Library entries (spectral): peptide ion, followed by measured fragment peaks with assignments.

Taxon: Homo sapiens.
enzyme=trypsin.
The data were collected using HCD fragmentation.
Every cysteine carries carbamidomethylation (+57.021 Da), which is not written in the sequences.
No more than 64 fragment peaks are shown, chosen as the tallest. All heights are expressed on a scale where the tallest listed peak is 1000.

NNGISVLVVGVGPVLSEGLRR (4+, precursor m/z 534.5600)
110.072 = 38
120.081 = 103
127.087 = 48 "int(GP-CO)"
129.103 = 94 "int(VG-CO)"
155.082 = 83 "int(GP)"
157.098 = 44 "int(VG)"
158.093 = 33 "y1-NH3"
169.134 = 71 "int(PV-CO)"
171.150 = 56
175.120 = 288 "y1"
185.166 = 53
195.040 = 37
197.130 = 55 "int(PV)"
211.146 = 33
212.068 = 37 "b2-NH3"
226.156 = 36
229.094 = 80 "b2"
254.151 = 75 "int(VGP)"
286.115 = 88 "b3"
354.177 = 36
359.204 = 34 "y6²⁺"
415.746 = 60 "y7²⁺"
437.180 = 45
453.247 = 39
454.205 = 78
484.303 = 39 "y4-NH3"
501.328 = 72 "y4"
510.293 = 41
513.810 = 178 "y9²⁺"
522.269 = 56
542.319 = 463 "y10²⁺"
543.314 = 41
550.262 = 63
551.253 = 67
567.290 = 95 "b6-H2O"
568.278 = 76 "b6-NH3"
585.302 = 51 "b6"
591.856 = 197 "y11²⁺"
602.845 = 39
611.853 = 39 "y12-NH3²⁺"
613.346 = 45 "y5-NH3"
620.365 = 1000 "y12²⁺"
657.371 = 47
663.353 = 44
664.336 = 98
666.361 = 53
669.899 = 466 "y13²⁺"
680.378 = 48 "b7-H2O"
681.364 = 76 "b7-NH3"
698.387 = 56 "b7"
700.381 = 148 "y6-NH3"
717.398 = 65 "y6"
719.431 = 116 "y14²⁺"
763.407 = 35
765.401 = 46
770.453 = 37
780.434 = 52 "b8-NH3"
813.468 = 101 "y7-NH3"
830.486 = 35 "y7"
909.515 = 39
927.528 = 40
1065.612 = 42 "y10-H2O"
1066.608 = 77 "y10-NH3"
1083.624 = 39 "y10"
Estimated probability: 90%

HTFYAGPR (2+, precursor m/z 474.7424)
110.073 = 1000 "H immonium"
120.081 = 15 "F immonium"
129.053 = 19
129.104 = 28
129.293 = 10
136.077 = 28 "Y immonium"
138.067 = 25
156.077 = 12
161.456 = 10
166.099 = 97
167.095 = 10
175.121 = 31 "y1"
194.094 = 18
195.090 = 107
195.750 = 12
211.121 = 89 "a2"
221.105 = 24 "b2-H2O"
221.129 = 16
222.089 = 15
232.063 = 26
239.115 = 349 "b2"
255.147 = 96 "y2-NH3"
259.899 = 13
274.189 = 23
301.144 = 20
308.973 = 18
312.169 = 128 "y3-NH3"
324.148 = 65
329.194 = 58 "y3"
383.207 = 28 "y4-NH3"
400.233 = 78 "y4"
406.389 = 16
406.433 = 22
435.212 = 22
443.721 = 30
457.726 = 22
464.962 = 21
465.737 = 787 "p-H2O²⁺"
563.301 = 232 "y5"
710.369 = 722 "y6"
767.394 = 29
772.746 = 22
777.383 = 18
811.416 = 713 "y7"
821.399 = 431
Estimated probability: 99%